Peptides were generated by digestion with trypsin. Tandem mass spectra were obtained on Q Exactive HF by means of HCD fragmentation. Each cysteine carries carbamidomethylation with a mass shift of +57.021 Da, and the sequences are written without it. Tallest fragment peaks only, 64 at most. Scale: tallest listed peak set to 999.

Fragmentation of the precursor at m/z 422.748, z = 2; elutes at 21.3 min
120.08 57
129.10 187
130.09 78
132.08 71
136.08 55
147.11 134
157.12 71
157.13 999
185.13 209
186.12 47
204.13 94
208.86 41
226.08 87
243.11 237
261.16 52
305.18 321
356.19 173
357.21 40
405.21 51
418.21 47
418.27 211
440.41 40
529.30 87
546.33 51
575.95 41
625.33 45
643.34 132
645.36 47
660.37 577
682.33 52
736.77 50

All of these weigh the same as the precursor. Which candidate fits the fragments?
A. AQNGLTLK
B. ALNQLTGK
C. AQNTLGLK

B

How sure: almost certain, 99%
Ions assigned: 129.10 -> y1-H2O+, 130.09 -> y1-NH3+, 147.11 -> y1+, 157.13 -> a2+, 185.13 -> b2+, 186.12 -> y2-H2O+, 204.13 -> y2+, 243.11 -> int NQ, 305.18 -> y3+, 356.19 -> int LNQ, 418.27 -> y4+, 529.30 -> y5-NH3+, 546.33 -> y5+, 643.34 -> y6-NH3+, 660.37 -> y6+